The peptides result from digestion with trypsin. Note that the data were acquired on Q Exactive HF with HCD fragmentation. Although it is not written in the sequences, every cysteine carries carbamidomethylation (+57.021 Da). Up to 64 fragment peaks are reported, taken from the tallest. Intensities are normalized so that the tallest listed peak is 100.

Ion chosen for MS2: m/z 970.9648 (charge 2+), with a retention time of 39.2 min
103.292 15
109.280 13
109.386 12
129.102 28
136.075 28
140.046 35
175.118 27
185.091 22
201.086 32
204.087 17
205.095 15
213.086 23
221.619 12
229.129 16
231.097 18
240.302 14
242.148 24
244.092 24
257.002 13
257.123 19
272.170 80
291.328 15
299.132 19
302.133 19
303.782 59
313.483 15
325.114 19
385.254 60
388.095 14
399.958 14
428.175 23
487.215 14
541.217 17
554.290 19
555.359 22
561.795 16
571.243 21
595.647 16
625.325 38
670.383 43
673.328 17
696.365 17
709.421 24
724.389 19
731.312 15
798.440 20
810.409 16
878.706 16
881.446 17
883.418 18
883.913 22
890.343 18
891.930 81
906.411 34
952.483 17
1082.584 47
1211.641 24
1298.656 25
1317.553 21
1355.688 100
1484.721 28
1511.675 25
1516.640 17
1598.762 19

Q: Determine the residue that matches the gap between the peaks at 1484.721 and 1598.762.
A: With a residue mass of 114.043, asparagine (N) matches the gap of 114.041.

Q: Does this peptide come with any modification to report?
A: No modifications to list.

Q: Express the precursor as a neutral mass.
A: Mass (neutral) 1939.915 Da, computed as (m/z − 1.00728) × 2.

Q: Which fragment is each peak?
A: 175.118 = y1 +R, 272.170 = y2 +P, 385.254 = y3 +I, 555.359 = y5 +AV, 670.383 = y6 +D, 798.440 = y7 +Q, 1082.584 = y10 +GNL, 1211.641 = y11 +E, 1298.656 = y12 +S, 1355.688 = y13 +G, 1484.721 = y14 +E, 1598.762 = y15 +N, 891.930 = y17^2 +PS, 883.418 = y17-NH3^2, 299.132 = internal PSN, 428.175 = internal PSNE, 883.913 = y17-NH3^2 M+1

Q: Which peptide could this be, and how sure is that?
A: GTPSNEGSEGNLQDAVIPR
Chance of being right: 99%
Runners-up: -

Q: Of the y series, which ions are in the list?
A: y1, y2, y3, y5, y6, y7, y10, y11, y12, y13, y14, y15 and y17.

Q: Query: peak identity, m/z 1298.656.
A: What appears at m/z 1298.656 is y12, namely the last 12 residues (SEGNLQDAVIPR), charge 1+.

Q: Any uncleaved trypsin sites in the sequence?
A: Zero.